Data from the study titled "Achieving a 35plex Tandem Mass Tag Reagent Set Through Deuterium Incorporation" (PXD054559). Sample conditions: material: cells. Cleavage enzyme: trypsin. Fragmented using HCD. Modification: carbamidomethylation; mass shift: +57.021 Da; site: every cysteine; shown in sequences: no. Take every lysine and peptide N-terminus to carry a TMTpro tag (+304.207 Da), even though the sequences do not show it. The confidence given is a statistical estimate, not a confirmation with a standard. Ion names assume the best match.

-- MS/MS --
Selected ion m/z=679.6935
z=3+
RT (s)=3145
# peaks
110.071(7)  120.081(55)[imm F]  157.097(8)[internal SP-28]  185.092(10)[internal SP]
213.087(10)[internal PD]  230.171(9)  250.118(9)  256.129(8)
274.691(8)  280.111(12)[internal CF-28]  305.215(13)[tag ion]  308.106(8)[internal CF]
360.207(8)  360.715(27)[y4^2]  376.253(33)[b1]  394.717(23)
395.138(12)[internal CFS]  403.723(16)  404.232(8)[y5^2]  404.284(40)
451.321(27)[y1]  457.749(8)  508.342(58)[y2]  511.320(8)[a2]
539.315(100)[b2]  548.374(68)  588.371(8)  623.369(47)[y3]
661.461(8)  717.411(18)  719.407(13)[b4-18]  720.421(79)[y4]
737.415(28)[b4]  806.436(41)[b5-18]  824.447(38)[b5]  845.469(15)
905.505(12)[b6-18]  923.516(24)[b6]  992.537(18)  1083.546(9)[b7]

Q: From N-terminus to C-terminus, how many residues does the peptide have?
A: Residue count: 13.

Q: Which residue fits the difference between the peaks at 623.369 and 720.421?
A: Delta = 97.052; match: proline (P) (residue mass 97.053).

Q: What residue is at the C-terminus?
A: Lysine, symbol K.

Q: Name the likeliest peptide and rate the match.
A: AYPTSVCFSPDGK - very high

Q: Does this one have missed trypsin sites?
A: Zero missed sites.

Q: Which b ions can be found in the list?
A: b1, b2, b4, b5, b6 and b7.

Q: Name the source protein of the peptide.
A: Peptidylprolyl isomerase domain and WD repeat-containing protein 1 (PPWD1, Q96BP3), residues 281 to 293.

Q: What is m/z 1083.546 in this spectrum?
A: That peak, m/z 1083.546, is b7: the first 7 residues (AYPTSVC), charge 1+.